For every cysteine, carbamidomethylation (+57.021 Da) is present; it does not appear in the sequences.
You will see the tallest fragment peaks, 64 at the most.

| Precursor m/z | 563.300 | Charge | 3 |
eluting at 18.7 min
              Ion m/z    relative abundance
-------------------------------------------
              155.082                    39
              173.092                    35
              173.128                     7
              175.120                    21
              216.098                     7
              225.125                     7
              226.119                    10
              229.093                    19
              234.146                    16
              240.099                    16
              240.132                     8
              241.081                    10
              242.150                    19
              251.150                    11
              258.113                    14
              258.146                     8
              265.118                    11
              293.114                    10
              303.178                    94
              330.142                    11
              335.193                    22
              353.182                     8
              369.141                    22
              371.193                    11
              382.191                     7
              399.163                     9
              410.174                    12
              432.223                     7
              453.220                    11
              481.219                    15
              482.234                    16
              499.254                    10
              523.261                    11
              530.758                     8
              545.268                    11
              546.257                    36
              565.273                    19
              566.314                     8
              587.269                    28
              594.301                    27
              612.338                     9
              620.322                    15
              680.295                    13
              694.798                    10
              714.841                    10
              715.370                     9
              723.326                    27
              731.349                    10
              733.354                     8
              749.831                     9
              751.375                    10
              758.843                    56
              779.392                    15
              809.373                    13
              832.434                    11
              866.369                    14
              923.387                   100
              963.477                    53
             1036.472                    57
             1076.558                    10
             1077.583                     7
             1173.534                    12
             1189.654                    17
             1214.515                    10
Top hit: IQEQLISQQSEEKK, probability 90%
Modified residues: none | Calculated mass: 1686.8788 Da | Explained intensity: 18% | Cleavages seen: 6 of 13 | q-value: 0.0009 | Precursor neutral mass: 1686.878 Da
Matched peaks:
ion	m/z
y5	620.322
y8	963.477
y8++	482.234
y9	1076.558
y10	1189.654
b2	242.150
b3	371.193
b4	499.254
b5	612.338
y4-H2O++	258.146
y6-NH3	731.349
y12-NH3++	715.370
y13-NH3++	779.392
b2-NH3	225.125
b3-H2O	353.182

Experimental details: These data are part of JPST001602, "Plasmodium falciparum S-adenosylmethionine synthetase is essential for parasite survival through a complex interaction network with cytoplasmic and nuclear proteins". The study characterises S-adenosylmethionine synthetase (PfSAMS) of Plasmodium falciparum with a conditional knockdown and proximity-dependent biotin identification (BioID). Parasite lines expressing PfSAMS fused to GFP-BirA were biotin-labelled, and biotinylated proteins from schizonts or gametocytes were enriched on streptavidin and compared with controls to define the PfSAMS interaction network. Recorded for this sample: organism: Plasmodium falciparum; strain: NF54; extract: streptavidin pull-down of biotinylated proteins; method: nanoLC-MS/MS Orbitrap Exploris 480 DDA positive mode. Enzymatic digestion was performed using trypsin. The data were collected using HCD fragmentation.